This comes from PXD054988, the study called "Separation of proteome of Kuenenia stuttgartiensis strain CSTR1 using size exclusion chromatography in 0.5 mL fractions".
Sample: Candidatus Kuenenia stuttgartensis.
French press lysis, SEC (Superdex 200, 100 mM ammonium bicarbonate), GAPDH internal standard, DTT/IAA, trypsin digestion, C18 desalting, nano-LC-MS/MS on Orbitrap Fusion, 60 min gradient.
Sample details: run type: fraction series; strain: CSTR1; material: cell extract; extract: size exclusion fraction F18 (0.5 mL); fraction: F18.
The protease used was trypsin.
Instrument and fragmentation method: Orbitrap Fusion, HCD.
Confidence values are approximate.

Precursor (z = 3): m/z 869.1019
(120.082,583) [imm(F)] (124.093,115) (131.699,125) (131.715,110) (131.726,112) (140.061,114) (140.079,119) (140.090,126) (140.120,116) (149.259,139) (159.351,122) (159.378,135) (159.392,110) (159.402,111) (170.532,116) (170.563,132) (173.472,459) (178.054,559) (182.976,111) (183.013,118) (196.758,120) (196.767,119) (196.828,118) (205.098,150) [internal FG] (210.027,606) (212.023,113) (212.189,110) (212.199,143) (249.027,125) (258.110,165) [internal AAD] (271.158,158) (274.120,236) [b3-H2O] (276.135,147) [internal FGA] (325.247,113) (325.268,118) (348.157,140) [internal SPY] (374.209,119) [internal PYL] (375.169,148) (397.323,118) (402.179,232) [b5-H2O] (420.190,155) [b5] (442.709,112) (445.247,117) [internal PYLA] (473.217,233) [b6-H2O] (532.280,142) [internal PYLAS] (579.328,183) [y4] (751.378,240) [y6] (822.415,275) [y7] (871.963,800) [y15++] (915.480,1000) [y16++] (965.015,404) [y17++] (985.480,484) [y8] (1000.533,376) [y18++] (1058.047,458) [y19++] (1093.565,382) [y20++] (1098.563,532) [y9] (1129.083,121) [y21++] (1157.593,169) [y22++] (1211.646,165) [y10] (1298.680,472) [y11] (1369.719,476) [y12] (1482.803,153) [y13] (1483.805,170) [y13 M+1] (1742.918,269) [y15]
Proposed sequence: GSFGAADAVSPYLASILYAGDRFEK
Reliability: firm
Elemental formula: C119H177N29O37
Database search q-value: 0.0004
Source protein: Thymidylate kinase (tmk, Q1PY20)
Position in protein: 65-89
Protein's organism: Kuenenia stuttgartiensis
Observed mass: 2604.284 Da
Order not shown by the fragments: G1-F3, P11-Y12, G20-D21, R22-K25